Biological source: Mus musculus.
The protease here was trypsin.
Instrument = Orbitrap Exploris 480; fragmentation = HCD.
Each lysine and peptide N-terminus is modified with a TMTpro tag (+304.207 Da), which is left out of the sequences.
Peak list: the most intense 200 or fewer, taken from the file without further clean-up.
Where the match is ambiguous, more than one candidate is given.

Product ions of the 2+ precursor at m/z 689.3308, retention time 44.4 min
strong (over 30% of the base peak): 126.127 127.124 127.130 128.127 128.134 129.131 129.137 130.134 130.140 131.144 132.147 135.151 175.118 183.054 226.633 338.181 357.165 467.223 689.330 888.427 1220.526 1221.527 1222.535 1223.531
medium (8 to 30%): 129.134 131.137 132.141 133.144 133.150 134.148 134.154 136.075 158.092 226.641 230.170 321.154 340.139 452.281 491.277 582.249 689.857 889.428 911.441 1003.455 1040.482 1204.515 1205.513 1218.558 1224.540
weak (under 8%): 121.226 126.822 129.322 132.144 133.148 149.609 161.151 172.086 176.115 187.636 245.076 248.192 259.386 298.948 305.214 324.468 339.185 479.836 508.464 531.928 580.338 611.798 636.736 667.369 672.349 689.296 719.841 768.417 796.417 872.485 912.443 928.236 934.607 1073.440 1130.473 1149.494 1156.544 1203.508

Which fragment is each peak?
126.13 is reporter ion, 127.12 is reporter ion, 127.13 is reporter ion, 128.13 is reporter ion, 128.13 is reporter ion, 129.13 is reporter ion, 129.13 is reporter ion, 129.14 is reporter ion, 130.13 is reporter ion, 130.14 is reporter ion, 131.14 is reporter ion, 131.14 is reporter ion, 132.14 is reporter ion, 132.14 is reporter ion, 132.15 is reporter ion, 133.14 is reporter ion, 133.15 is reporter ion, 133.15 is reporter ion, 134.15 is reporter ion, 134.15 is reporter ion, 135.15 is reporter ion, 136.08 is immonium Y, 158.09 is y1-NH3, 175.12 is y1, 305.21 is intact tag, 321.15 is y2-NH3, 338.18 is y2, 339.19 is y2 isotope, 452.28 is b1, 467.22 is y3, 580.34 is b2, 582.25 is y4, 667.37 is b3, 689.33 is precursor 2+, 768.42 is a4, 796.42 is b4, 911.44 is b5, 912.44 is b5 isotope, 1040.48 is b6

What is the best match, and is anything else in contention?
FQSEDEYR, almost certain

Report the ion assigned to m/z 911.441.
The peak at m/z 911.441 comes from b5, that is, the first 5 residues (FQSED), charge 1+.

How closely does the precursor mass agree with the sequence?
The error is -4.5 ppm, given a calculated m/z of 689.3339.